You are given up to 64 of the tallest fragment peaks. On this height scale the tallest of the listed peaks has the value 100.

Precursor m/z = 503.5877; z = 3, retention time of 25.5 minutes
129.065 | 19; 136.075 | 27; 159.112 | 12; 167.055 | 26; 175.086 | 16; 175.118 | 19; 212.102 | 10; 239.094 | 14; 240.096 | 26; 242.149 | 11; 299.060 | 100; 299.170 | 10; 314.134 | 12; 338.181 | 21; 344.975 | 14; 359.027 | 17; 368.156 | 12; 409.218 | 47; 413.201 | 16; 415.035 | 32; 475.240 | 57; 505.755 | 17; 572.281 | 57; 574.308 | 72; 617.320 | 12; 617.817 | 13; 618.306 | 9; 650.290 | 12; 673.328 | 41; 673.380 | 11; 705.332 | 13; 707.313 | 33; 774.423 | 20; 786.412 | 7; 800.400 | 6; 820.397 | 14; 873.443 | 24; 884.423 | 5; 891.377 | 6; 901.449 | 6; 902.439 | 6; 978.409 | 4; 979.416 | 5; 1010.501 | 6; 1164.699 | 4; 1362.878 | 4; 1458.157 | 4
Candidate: EQQLHSLTYAYR (prob. 99%)
PTMs: none; Chemical formula: C67H101N19O21; Error: -0.4 ppm; Organism: Mycolicibacterium smegmatis; Neutral mass: 1507.741 Da; Order taken from the database: E1-L4
Fragment matches:
136.075  imm. Y
175.118  y1
240.096  b2-H2O
338.181  y2
368.156  b3-H2O
409.218  y3
505.755  y8²⁺
572.281  y4
617.320  y10-H2O²⁺
617.817  y10-NH3²⁺
673.328  y5
705.332  b6-H2O
786.412  y6
873.443  y7
1010.501  y8

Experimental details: The origin of the sample is Mycolicibacterium smegmatis. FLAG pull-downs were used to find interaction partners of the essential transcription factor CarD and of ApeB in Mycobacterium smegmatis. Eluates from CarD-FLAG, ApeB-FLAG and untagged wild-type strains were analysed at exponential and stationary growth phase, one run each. Sample conditions: material: cells; genotype: wild type (untagged); time: stationary phase (24 h); medium: Middlebrook 7H9 with 0.2% glycerol and 0.05% Tween 80; extract: anti-FLAG immunoprecipitation eluate. For digestion, trypsin was used. Acquisition: HCD on Orbitrap Fusion Lumos.